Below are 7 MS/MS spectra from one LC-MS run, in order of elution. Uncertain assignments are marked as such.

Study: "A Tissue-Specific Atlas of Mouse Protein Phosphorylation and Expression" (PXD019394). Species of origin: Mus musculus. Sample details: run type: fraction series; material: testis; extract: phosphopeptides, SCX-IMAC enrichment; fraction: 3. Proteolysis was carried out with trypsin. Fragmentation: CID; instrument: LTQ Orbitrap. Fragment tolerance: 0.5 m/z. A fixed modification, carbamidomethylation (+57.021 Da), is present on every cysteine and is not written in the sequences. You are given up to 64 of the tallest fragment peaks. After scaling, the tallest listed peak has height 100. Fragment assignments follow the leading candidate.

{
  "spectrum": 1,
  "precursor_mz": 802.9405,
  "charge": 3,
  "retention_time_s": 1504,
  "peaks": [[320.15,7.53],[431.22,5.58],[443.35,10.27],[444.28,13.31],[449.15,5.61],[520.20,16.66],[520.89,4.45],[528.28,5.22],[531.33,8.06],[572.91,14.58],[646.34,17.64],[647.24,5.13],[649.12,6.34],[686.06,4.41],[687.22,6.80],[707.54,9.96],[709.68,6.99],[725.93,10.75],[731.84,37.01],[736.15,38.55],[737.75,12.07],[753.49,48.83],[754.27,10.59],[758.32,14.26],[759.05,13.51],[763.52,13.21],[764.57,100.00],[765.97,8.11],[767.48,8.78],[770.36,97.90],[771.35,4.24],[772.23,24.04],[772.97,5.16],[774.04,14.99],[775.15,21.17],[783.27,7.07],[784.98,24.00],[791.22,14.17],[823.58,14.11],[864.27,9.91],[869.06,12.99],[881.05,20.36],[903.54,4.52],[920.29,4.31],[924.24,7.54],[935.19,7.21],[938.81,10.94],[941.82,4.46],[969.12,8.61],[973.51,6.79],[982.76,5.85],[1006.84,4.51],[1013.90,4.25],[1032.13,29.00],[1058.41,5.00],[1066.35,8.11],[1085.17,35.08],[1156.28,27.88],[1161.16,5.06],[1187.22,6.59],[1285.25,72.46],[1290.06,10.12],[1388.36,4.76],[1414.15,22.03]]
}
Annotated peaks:
444.28: y4
531.33: y5
646.34: y6
903.54: y8
686.06: y12++
772.23: y14++
864.27: b7
881.05: b15++
938.81: b16++
1066.35: b19++
758.32: y7-NH3
1388.36: y13-H3PO4
759.05: y15-H3PO4++
528.28: b5-H3PO4
775.15: y7 or b6-H2O
770.36: p-H3PO4+++
647.24: y6 isotope
Rank 1: RQSS(+79.97)SS(+79.97)AGDS(+79.97)DGEQEDSPATR, 20%; or RQSSS(+79.97)S(+79.97)AGDS(+79.97)DGEQEDSPATR, 15%; or RQS(+79.97)SSS(+79.97)AGDS(+79.97)DGEQEDSPATR, 15%; or RQS(+79.97)S(+79.97)SSAGDS(+79.97)DGEQEDSPATR, 15%
The fragments leave the site open.
Precursor neutral mass: 2405.800 Da

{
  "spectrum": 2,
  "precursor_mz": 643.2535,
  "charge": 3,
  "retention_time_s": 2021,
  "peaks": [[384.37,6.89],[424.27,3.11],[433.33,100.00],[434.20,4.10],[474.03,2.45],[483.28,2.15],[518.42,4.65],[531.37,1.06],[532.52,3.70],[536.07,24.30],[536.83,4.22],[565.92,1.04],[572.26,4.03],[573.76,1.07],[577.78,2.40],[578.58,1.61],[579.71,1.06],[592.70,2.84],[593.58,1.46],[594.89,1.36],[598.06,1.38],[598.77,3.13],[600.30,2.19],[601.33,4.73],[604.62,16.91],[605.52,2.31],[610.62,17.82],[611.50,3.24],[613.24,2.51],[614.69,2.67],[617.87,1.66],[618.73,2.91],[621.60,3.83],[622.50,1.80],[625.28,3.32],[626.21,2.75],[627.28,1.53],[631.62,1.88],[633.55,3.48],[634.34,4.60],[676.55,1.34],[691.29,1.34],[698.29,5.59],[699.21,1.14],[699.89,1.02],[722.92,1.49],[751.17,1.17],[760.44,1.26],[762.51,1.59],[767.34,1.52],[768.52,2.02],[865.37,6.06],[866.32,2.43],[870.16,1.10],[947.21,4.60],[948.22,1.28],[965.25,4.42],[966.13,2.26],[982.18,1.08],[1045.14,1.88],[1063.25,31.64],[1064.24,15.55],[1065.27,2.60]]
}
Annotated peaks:
601.33: y5
768.52: y6
865.37: y7
433.33: y7++
613.24: b5
1063.25: b9
610.62: p-H3PO4+++
1064.24: b9 isotope
Rank 1: TSS(+79.97)KESS(+79.97)PVPS(+79.97)PTLDR, 40%; or TS(+79.97)SKESS(+79.97)PVPS(+79.97)PTLDR, 25%; or T(+79.97)SSKESS(+79.97)PVPS(+79.97)PTLDR, 15%; or TSSKES(+79.97)S(+79.97)PVPS(+79.97)PTLDR, 10%
The fragments leave the site open.
Precursor neutral mass: 1926.739 Da

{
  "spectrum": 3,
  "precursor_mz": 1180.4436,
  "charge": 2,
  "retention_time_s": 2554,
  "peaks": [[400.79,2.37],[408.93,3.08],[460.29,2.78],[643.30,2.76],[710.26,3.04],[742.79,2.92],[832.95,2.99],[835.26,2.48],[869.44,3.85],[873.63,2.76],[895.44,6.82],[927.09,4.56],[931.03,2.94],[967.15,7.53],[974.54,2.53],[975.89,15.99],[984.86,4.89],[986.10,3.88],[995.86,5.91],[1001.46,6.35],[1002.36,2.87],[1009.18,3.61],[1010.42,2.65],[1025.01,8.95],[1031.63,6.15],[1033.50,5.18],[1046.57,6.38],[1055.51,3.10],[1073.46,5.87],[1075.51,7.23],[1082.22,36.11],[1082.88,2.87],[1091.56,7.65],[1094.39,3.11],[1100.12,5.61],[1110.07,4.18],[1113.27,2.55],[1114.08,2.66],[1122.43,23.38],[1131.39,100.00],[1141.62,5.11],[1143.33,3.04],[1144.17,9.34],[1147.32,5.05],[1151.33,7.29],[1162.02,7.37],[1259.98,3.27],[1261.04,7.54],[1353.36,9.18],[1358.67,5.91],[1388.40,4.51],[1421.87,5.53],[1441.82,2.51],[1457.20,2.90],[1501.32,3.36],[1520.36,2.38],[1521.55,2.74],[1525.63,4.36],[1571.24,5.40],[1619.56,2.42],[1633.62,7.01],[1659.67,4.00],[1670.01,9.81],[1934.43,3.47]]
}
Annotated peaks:
742.79: y7
1261.04: y11
1670.01: y15
1025.01: y18++
1358.67: b12
984.86: y9-H2O
1082.22: b10-H2O
1619.56: b15-H3PO4
1001.46: a9
Rank 1: SGS(+79.97)PS(+79.97)DNS(+79.97)GAEEMEVSLAKPK, 55%; or S(+79.97)GSPS(+79.97)DNS(+79.97)GAEEMEVSLAKPK, 30%; or S(+79.97)GS(+79.97)PSDNS(+79.97)GAEEMEVSLAKPK, 10%
The fragments leave the site open.
Precursor neutral mass: 2358.873 Da

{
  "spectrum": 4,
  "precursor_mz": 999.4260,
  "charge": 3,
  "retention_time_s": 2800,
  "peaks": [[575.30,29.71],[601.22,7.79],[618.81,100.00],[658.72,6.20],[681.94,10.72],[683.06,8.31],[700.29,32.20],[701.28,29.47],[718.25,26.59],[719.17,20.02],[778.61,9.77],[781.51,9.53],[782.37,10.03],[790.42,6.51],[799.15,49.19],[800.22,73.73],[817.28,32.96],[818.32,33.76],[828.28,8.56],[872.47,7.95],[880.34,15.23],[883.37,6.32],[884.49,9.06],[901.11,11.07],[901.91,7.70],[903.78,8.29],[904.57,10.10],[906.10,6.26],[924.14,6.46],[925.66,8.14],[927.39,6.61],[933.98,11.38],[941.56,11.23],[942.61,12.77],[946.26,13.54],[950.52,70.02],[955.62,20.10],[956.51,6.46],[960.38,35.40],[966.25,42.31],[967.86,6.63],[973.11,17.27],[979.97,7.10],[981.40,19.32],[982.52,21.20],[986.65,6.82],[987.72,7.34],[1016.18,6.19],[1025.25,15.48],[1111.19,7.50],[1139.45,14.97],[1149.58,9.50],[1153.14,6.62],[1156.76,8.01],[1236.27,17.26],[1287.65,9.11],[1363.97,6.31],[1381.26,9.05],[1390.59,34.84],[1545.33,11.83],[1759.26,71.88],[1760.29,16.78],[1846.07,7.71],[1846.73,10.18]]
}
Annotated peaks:
575.30: y10++
1236.27: y11
618.81: y11++
790.42: y14++
941.56: y17++
1025.25: y18++
1139.45: y20++
718.25: b6
946.26: b8
1545.33: b13
880.34: b15++
1846.73: b16
924.14: b16++
1153.14: b20++
1016.18: y18-H2O++
700.29: b6-H2O
966.25: p-H3PO4+++
Rank 1: AIQEYIDLS(+79.97)SDTEDVSPNCSSTVQEK with an M+1 precursor, 40%; or AIQEYIDLSS(+79.97)DTEDVSPNCSSTVQEK with an M+1 precursor, 35%; or AIQEYIDLSSDT(+79.97)EDVSPNCSSTVQEK with an M+1 precursor, 10%
The fragments leave the site open.
Precursor neutral mass: 2995.256 Da (M+1 peak)

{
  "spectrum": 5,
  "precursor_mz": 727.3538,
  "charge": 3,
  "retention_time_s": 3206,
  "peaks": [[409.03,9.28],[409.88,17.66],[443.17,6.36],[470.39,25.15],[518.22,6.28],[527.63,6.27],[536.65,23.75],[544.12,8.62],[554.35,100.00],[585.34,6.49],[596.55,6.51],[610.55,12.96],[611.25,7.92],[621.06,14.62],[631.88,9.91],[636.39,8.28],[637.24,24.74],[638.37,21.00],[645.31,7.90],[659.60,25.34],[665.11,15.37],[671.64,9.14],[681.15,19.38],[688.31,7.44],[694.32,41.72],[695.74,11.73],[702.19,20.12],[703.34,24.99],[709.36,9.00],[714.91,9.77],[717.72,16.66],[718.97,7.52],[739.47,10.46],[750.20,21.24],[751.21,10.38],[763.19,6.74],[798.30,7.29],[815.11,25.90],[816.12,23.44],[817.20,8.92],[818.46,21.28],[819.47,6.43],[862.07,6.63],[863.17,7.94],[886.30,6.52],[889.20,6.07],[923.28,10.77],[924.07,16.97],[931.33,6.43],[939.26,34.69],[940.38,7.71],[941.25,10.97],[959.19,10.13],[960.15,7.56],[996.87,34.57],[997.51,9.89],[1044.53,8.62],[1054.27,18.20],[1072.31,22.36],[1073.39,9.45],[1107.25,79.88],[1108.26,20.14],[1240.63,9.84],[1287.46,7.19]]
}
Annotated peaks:
939.26: y8
1107.25: y10
554.35: y10++
610.55: y11++
695.74: y13++
739.47: y14++
923.28: y18++
996.87: y19++
702.19: b7
1072.31: b11
536.65: b11++
1240.63: b13
621.06: b13++
527.63: b11-H2O++
959.19: b10 or b19-H2O++
694.32: p-H3PO4+++
940.38: y8 isotope
1073.39: b11 isotope
1108.26: y10 isotope
Rank 1: SVFPATVSAVLPAPS(+79.97)PCSSPK with an M+1 precursor, 40%; or SVFPATVSAVLPAPSPCSS(+79.97)PK with an M+1 precursor, 40%; or SVFPATVSAVLPAPSPCS(+79.97)SPK with an M+1 precursor, 10%
The fragments leave the site open.
Precursor neutral mass: 2179.040 Da (M+1 peak)

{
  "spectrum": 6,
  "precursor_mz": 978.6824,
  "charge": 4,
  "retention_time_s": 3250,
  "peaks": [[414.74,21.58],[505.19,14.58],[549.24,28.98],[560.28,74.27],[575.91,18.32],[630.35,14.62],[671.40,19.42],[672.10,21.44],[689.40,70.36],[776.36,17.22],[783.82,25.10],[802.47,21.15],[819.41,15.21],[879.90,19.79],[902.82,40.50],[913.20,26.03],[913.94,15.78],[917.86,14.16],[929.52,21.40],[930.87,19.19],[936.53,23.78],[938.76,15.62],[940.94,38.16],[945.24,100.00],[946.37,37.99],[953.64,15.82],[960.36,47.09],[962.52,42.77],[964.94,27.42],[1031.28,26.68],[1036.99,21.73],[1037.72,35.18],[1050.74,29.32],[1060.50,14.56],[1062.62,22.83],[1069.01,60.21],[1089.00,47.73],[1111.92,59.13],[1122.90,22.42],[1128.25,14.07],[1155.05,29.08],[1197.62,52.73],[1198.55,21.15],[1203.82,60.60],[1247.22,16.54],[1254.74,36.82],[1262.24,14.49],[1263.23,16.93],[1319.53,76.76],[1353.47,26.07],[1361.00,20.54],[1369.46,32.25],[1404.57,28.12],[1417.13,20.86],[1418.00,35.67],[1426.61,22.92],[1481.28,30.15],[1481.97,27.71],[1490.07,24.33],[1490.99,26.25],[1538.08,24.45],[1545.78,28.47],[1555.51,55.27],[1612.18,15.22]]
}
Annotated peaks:
560.28: y4
689.40: y5
802.47: y6
1060.50: y8
1089.00: y29+++
1122.90: y30+++
902.82: b17++
1319.53: b25++
1369.46: b26++
1426.61: b27++
1490.99: b28++
1555.51: b29++
1612.18: b30++
671.40: y5-H2O
549.24: b6-H3PO4
1417.13: b27-H2O++
Rank 1: GT(+79.97)PPLTPSDS(+79.97)PQARPAASAMDEDALTLEELEEQQR with an M+1 precursor, 35%; or GTPPLT(+79.97)PSDS(+79.97)PQARPAASAMDEDALTLEELEEQQR with an M+1 precursor, 20%; or GT(+79.97)PPLTPS(+79.97)DSPQARPAASAMDEDALTLEELEEQQR with an M+1 precursor, 10%; or GTPPLT(+79.97)PS(+79.97)DSPQARPAASAMDEDALTLEELEEQQR with an M+1 precursor, 5%
The fragments leave the site open.
Precursor neutral mass: 3910.700 Da (M+1 peak)

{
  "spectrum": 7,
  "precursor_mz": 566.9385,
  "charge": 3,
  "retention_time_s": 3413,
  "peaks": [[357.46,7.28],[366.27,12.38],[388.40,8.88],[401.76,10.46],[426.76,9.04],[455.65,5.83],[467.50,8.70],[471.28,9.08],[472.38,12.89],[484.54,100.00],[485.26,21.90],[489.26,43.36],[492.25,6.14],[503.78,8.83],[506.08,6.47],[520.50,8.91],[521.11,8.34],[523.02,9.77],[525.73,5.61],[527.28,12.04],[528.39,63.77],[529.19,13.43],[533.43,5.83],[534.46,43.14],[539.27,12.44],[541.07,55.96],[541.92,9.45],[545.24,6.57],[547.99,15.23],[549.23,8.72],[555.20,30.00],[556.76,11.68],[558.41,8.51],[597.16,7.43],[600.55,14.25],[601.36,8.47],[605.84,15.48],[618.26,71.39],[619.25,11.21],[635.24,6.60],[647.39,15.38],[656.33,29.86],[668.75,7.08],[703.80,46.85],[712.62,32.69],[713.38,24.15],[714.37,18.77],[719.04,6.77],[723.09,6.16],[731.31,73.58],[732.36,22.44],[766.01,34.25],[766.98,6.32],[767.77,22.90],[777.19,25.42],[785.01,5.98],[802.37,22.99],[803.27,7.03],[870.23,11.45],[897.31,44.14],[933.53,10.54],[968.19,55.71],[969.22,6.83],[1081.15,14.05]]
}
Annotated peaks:
489.26: y4
618.26: y5
731.31: y6
366.27: y6++
802.37: y7
401.76: y7++
933.53: y8
467.50: y8++
723.09: y13++
897.31: b8
968.19: b9
484.54: b9++
541.07: b10++
605.84: b11++
656.33: b12++
712.62: b13++
506.08: b5-H2O
539.27: b6-H3PO4
492.25: b10-H3PO4++
556.76: b11-H3PO4++
647.39: b12-H2O++
703.80: b13-H2O++
767.77: b14-H2O++
534.46: p-H3PO4+++
619.25: y5 isotope
732.36: y6 isotope
803.27: y7 isotope
969.22: b9 isotope
Rank 1: SS(+79.97)PATLEMAIETLQK, 70%; or S(+79.97)SPATLEMAIETLQK, 20%; or SSPAT(+79.97)LEMAIETLQK, 5%
The fragments leave the site open.
Precursor neutral mass: 1697.794 Da